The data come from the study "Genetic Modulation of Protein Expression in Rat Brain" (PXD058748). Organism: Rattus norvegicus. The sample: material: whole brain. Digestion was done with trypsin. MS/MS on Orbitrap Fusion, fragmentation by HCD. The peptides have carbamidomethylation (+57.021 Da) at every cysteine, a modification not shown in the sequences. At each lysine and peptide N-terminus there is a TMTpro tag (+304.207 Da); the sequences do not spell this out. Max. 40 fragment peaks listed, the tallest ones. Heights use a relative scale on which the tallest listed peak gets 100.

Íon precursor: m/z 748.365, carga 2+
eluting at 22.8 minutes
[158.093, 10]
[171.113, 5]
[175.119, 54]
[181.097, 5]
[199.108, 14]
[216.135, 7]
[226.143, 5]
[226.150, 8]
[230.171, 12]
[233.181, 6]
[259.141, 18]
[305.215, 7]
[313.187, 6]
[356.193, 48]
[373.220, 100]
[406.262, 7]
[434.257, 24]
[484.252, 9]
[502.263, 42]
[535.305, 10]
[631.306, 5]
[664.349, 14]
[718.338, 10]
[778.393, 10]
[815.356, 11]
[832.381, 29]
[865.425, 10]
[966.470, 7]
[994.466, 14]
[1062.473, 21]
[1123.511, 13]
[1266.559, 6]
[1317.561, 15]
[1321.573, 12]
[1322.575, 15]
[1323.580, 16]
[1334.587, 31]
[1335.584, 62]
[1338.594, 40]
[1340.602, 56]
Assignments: {"175.119": "y1", "373.220": "y3", "502.263": "y4", "631.306": "y5", "718.338": "y6", "832.381": "y7", "1062.473": "y9", "434.257": "b1", "535.305": "b2", "664.349": "b3", "778.393": "b4", "865.425": "b5", "994.466": "b6", "1123.511": "b7", "158.093": "y1-NH3", "259.141": "y2-NH3", "356.193": "y3-NH3", "484.252": "y4-H2O", "815.356": "y7-NH3", "406.262": "a1", "966.470": "a6", "171.113": "int PT-CO", "181.097": "int PT-H2O", "199.108": "int PT", "305.215": "intact tag"}
Match: ETENSEEPTR (99%)
Monoisotopic mass: 1494.7123 Da; Cleavages seen: 8 of 9; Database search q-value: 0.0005; Neutral mass: 1494.715 Da